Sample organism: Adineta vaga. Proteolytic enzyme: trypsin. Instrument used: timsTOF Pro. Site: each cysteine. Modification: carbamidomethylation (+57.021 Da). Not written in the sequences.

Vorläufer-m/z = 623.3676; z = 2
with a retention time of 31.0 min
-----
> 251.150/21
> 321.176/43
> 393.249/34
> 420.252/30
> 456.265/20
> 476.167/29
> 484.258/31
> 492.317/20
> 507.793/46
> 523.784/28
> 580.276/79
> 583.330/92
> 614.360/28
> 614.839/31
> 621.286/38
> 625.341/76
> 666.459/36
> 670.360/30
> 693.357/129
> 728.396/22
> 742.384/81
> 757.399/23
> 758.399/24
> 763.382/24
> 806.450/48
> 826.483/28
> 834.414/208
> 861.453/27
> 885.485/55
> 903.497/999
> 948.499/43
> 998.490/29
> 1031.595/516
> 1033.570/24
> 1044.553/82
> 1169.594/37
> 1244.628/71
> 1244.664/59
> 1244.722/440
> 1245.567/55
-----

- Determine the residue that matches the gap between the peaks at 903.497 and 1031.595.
  They sit 128.098 apart, and that matches lysine (K) (residue mass 128.095).

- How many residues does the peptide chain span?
  Length: 11 residues.

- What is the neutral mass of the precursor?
  1244.721 Da, obtained as 2 × (m/z − 1.00728).

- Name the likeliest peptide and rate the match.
  TIKPLLCVSSK - confident

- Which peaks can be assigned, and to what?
  321.18  y3+
420.25  y4+
484.26  internal PLLC
507.79  y9-NH3++
580.28  y5+
583.33  internal PLLCV
614.36  parent-H2O++
666.46  b6+
670.36  internal PLLCVS
693.36  y6+
806.45  y7+
826.48  b7+
885.49  y8-H2O+
903.50  y8+
1031.60  y9+

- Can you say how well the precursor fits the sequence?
  m/z calculated: 623.3654. Resulting error: +3.5 ppm.

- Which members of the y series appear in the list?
  y3, y4, y5, y6, y7, y8 and y9.

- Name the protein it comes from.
  HECT-type E3 ubiquitin transferase (XAT740_LOCUS30380, A0A815FSA6, Adineta ricciae), residues 1039 to 1049; it is shared, with other genes numbering 14.

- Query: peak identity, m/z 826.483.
  Assignment for m/z 826.483: b7+, i.e. the first 7 residues (TIKPLLC), charge 1+.